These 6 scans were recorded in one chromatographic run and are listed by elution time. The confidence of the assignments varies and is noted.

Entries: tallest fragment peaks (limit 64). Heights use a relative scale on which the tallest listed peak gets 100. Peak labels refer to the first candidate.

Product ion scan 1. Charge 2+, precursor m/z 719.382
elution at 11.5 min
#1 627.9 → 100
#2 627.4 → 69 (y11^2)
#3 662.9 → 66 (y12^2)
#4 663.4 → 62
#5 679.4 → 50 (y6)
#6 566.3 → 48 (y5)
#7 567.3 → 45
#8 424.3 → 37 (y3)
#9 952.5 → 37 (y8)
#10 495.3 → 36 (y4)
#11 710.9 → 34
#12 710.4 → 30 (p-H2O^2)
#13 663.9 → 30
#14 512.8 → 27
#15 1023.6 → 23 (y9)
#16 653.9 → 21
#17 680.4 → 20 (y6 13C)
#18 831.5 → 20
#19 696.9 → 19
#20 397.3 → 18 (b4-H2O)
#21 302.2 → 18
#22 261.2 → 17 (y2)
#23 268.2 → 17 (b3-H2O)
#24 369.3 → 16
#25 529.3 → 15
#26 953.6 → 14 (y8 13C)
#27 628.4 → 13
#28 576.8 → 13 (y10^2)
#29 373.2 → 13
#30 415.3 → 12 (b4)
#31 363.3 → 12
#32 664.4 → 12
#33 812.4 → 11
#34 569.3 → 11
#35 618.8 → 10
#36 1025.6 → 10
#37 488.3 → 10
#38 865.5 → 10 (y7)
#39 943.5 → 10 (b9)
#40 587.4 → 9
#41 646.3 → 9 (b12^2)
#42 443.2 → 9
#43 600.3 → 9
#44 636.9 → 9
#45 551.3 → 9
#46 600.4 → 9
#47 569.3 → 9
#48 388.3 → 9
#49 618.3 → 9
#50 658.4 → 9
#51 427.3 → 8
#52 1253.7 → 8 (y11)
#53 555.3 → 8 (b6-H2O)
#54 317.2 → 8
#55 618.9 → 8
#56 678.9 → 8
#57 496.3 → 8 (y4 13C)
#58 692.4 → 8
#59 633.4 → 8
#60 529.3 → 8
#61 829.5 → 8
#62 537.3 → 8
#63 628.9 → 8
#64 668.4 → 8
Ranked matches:
1) IATEASK[Carboxymethyl]LAAYNK, moderate, 75%
Measured neutral mass: 1436.749 Da

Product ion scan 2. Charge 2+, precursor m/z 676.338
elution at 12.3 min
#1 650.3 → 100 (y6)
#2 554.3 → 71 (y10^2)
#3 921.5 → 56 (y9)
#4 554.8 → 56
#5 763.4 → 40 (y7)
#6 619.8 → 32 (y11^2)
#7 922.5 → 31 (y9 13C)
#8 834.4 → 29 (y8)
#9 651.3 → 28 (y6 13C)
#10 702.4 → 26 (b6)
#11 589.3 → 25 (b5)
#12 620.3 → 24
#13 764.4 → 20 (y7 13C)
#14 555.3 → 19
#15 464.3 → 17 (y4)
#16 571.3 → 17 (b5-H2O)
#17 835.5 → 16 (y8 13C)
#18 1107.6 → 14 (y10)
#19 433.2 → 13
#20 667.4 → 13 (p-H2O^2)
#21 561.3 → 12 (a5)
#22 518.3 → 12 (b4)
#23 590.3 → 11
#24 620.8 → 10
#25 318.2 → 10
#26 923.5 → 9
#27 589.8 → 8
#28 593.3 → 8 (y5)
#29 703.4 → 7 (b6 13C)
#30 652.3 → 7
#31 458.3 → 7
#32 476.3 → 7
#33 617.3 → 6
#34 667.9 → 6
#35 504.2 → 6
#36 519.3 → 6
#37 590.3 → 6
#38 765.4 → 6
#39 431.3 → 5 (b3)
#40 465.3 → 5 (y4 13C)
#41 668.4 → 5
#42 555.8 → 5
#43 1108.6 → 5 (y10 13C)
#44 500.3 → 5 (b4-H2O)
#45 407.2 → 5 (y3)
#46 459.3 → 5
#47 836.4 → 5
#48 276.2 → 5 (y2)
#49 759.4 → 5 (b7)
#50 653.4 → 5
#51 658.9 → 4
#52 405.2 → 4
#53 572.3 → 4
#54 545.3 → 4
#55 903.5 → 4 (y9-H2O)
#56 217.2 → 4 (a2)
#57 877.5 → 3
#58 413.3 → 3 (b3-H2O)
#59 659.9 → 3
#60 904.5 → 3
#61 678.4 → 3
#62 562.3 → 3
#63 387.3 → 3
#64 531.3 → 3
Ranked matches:
1) LMK[Carboxymethyl]SAIGEGMTR, moderate, 75%
Measured neutral mass: 1350.661 Da

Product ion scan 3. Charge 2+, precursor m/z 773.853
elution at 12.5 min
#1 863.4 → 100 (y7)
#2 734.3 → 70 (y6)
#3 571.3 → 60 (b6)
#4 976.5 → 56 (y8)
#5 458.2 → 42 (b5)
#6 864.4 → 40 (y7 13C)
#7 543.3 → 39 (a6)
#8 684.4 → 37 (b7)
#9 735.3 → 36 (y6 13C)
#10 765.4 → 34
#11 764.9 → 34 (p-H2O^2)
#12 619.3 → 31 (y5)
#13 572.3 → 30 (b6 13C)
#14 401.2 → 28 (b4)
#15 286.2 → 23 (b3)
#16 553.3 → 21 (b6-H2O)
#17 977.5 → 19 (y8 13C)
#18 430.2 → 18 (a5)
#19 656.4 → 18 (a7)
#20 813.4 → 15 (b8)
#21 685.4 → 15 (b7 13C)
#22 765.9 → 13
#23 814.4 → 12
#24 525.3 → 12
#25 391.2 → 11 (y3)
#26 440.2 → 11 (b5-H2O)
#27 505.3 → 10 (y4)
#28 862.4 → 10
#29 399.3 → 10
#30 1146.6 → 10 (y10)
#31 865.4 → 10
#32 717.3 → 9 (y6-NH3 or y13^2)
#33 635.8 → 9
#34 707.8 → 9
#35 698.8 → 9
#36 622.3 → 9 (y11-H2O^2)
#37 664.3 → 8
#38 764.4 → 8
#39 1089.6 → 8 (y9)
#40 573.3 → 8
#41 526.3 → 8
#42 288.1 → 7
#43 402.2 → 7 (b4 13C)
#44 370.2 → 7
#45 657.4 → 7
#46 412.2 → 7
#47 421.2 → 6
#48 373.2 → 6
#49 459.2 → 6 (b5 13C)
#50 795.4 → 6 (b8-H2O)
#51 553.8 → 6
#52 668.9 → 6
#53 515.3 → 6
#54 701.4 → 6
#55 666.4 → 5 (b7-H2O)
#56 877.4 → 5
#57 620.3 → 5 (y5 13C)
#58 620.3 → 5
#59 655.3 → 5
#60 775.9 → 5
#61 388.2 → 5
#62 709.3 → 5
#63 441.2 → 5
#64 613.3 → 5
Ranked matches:
1) LGDDGLIEN[Deamidated]NNTDR, moderate, 65%
2) LGDDGLIENN[Deamidated]NTDR, very low, 25%
3) LGDDGLIENNN[Deamidated]TDR, very low, 10%
Positional isomers that this scan does not fully resolve.
Organism: Saccharomyces cerevisiae; Measured neutral mass: 1545.691 Da

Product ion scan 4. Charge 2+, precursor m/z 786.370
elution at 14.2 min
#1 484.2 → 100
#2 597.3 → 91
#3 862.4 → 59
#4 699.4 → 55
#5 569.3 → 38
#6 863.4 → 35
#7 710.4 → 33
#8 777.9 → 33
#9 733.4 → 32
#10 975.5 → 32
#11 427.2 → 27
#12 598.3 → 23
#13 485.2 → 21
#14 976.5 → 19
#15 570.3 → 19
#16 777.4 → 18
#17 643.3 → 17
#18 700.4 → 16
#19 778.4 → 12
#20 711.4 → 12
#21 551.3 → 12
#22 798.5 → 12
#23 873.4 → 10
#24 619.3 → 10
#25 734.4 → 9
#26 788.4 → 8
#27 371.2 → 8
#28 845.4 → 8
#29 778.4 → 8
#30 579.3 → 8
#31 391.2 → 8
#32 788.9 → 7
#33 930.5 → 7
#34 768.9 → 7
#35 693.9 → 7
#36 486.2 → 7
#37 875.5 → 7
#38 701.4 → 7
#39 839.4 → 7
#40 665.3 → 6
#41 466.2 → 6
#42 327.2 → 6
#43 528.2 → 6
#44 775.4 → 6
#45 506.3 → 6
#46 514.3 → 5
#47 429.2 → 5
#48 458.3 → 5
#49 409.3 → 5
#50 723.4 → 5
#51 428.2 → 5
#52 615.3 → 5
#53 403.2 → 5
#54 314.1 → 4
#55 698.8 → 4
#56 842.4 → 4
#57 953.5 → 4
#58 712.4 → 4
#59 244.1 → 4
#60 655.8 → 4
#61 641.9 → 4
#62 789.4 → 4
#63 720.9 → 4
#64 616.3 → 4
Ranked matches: no confident match
Measured neutral mass: 1570.725 Da

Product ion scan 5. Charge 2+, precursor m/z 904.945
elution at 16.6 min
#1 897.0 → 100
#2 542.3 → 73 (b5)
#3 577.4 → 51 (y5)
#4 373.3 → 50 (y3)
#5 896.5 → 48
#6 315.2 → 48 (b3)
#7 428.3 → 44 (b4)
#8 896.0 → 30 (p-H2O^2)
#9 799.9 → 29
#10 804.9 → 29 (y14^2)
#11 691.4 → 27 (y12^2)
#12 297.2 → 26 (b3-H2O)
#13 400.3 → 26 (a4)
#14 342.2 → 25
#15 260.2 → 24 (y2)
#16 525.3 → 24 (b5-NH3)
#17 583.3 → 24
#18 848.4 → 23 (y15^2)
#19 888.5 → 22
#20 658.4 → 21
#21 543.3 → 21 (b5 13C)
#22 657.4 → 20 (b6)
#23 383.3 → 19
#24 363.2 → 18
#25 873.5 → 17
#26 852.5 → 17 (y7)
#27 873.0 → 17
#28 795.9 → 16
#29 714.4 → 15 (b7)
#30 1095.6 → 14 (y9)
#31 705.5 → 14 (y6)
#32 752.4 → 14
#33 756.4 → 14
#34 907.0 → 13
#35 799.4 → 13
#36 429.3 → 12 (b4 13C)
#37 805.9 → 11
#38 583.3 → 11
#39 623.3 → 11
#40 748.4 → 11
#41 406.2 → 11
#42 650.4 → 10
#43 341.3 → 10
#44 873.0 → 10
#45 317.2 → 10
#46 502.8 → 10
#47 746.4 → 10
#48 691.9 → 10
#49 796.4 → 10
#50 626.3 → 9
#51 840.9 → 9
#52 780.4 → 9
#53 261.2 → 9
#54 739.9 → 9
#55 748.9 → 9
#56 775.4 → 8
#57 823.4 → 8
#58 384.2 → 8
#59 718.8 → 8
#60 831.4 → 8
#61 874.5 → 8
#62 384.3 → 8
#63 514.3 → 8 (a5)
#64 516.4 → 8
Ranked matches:
1) LSNINN[Deamidated]GDQM[Oxidation]QGFLIK, moderate, 65%
2) LSNIN[Deamidated]NGDQM[Oxidation]QGFLIK, very low, 25%
3) LSN[Deamidated]INNGDQM[Oxidation]QGFLIK, very low, 5%
Positional isomers that this scan does not fully resolve.
Organism: Saccharomyces cerevisiae; Measured neutral mass: 1807.875 Da

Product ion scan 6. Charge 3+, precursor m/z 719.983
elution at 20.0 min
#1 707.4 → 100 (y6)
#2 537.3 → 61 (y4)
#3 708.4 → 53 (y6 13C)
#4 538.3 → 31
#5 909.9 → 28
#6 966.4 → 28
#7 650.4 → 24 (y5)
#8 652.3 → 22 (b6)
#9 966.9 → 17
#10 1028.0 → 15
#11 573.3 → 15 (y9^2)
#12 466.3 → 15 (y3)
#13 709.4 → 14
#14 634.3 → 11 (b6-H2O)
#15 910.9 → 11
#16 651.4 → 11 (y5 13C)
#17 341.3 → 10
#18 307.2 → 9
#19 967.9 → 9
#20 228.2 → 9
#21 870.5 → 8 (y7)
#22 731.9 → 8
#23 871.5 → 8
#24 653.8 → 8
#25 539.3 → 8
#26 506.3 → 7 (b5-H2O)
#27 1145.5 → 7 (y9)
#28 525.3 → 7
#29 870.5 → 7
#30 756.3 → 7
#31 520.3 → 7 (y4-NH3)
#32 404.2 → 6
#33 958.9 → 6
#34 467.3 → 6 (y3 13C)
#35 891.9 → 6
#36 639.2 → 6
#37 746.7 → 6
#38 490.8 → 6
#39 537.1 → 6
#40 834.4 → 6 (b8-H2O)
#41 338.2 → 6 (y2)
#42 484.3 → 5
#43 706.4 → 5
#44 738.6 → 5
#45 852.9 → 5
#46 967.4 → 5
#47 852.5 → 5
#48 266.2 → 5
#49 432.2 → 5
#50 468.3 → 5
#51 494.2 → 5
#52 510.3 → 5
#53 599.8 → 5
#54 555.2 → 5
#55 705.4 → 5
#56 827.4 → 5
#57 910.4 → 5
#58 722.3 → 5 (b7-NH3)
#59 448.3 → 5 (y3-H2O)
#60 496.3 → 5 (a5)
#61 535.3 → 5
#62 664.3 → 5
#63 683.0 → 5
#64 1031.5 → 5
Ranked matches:
1) FTAGFQSIC[Carbamidomethyl]DC[Carbamidomethyl]YGIAQYR at M+1, low, 55%
2) FTAGFQSIC[Carbamidomethyl]DC[Carbamidomethyl]YGIAQ[Deamidated]YR, very low, 15%
3) FTAGFQ[Deamidated]SIC[Carbamidomethyl]DC[Carbamidomethyl]YGIAQYR, very low, 5%
Measured neutral mass: 2156.927 Da (M+1 peak)

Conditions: The sample was sourced from Saccharomyces cerevisiae. Sample conditions: strain: BY4741; material: isolated vacuoles; genotype: vps35 deletion; time: stationary phase. The protease here was trypsin. Fragment m/z values are accurate only to about 0.5.